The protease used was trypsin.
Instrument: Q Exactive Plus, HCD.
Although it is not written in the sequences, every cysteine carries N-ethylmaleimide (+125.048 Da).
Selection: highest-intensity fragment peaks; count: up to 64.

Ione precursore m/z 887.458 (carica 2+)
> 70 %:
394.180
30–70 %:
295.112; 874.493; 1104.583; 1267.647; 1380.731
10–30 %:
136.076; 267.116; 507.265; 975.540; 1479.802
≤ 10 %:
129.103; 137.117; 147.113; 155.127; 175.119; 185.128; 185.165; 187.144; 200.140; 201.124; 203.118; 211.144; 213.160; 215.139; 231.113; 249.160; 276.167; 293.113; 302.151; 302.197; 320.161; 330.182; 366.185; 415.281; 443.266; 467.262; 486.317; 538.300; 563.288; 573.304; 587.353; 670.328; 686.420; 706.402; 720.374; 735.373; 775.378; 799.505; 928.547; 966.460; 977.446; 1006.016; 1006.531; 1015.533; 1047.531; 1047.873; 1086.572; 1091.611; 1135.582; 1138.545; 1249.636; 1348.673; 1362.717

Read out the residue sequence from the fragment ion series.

Precursor (2+) at m/z 887.458: neutral mass 1772.901 Da.

y series (read from the C-terminus; start 19.018, water plus a proton):
y1 155.127: +136.109 = K(+8.01)
y2 302.197: +147.070 = F
y3 415.281: +113.084 = L/I
y4 486.317: +71.036 = A
y6 706.402: +220.085 = a gap that may be G + Y (this step gives no order)
y8 874.493: +168.091 = a gap that may be A + P (this step gives no order)
y9 975.540: +101.047 = T
y10 1104.583: +129.043 = E
y11 1267.647: +163.064 = Y
y12 1380.731: +113.084 = L/I
y13 1479.802: +99.071 = V
Subtract the last y ion from the whole peptide (MH+): 294.11 = a gap that may be F + M(+15.99), or M + Y (this step gives no order)

Beginning at a proton (1.007), read the b ions from the N-terminus:
b2 295.112: +294.105 = a gap that may be F + M(+15.99), or M + Y (this step gives no order)
b3 394.180: +99.068 = V
b4 507.265: +113.085 = L/I
b5 670.328: +163.063 = Y

Result: {294.105}VLYET{168.091}{220.085}ALFK[+8.0142], incomplete where a mass is shown. Any L could be I.

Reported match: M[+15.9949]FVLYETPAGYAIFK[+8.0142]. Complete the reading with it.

M[+15.9949]F accounts for the 294.105 gap (calc. 294.104).
PA accounts for the 168.091 gap (calc. 168.090).
GY accounts for the 220.085 gap (calc. 220.085).
Its calculated mass is 1772.894 Da, and the precursor gives 1772.901.

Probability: 99%
Assigned peaks: 136.076 (imm. Y); 137.117 (y1-H2O); 155.127 (y1); 185.128 (internal-AI); 185.165 (internal-VL-CO); 213.160 (internal-VL); 231.113 (b2-CH4SO); 267.116 (a2); 293.113 (internal-YE); 295.112 (b2); 302.197 (y2); 330.182 (b3-CH4SO); 366.185 (a3); 394.180 (b3); 415.281 (y3); 443.266 (b4-CH4SO); 486.317 (y4); 507.265 (b4); 573.304 (internal-PAGYAI); 670.328 (b5); 706.402 (y6); 735.373 (b6-CH4SO); 874.493 (y8); 975.540 (y9); 1086.572 (y10-H2O); 1104.583 (y10); 1249.636 (y11-H2O); 1267.647 (y11); 1362.717 (y12-H2O); 1380.731 (y12); 1479.802 (y13)